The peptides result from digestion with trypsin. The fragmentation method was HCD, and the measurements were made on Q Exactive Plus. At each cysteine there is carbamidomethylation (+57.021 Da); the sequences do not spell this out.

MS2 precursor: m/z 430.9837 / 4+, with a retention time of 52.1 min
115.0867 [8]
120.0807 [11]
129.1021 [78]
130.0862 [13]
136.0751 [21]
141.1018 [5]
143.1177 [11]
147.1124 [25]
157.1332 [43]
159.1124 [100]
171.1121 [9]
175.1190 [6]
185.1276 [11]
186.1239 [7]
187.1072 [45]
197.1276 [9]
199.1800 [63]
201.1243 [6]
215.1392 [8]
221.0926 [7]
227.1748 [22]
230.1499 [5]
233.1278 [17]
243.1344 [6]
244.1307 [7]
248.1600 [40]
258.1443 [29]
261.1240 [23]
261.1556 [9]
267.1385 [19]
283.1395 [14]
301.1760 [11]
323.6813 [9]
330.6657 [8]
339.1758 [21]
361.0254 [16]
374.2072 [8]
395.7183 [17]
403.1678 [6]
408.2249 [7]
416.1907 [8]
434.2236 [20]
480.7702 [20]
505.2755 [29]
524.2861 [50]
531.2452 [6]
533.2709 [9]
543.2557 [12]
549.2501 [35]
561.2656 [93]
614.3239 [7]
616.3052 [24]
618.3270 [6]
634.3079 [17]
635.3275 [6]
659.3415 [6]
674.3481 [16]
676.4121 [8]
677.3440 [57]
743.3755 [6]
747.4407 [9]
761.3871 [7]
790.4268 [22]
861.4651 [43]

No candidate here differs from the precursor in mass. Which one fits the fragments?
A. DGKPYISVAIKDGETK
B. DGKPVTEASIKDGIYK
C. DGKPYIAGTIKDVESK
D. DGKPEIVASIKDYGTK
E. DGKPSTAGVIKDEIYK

Candidate A. Matched fragment ions of the b and y series: 14 for A, 1 for B, 4 for C, 2 for D and 1 for E.

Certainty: high
Fragment assignments: 147.1124: y1 +K, 248.1600: y2 +T, 434.2236: y4 +GE, 549.2501: y5 +D, 677.3440: y6 +K, 339.1758: y6(2+), 790.4268: y7 +I, 395.7183: y7(2+), 861.4651: y8 +A, 480.7702: y9(2+) +V, 524.2861: y10(2+) +S, 561.2656: b5, 674.3481: b6 +I, 761.3871: b7 +S, 129.1021: y1-18, 130.0862: y1-17, 230.1499: y2-18, 330.6657: y6-17(2+), 283.1395: b3-18, 543.2557: b5-18, 743.3755: b7-18, 533.2709: a5, 143.1177: int(VA-28), 157.1332: int(AI-28), 159.1124: int(SV-28), 171.1121: int(VA), 185.1276: int(AI), 186.1239: int(GK), 187.1072: int(SV), 201.1243: int(IS), 233.1278: int(PY-28), 244.1307: int(KD), 258.1443: int(SVA), 261.1240: int(PY), 374.2072: int(PYI), 136.0751: imm Y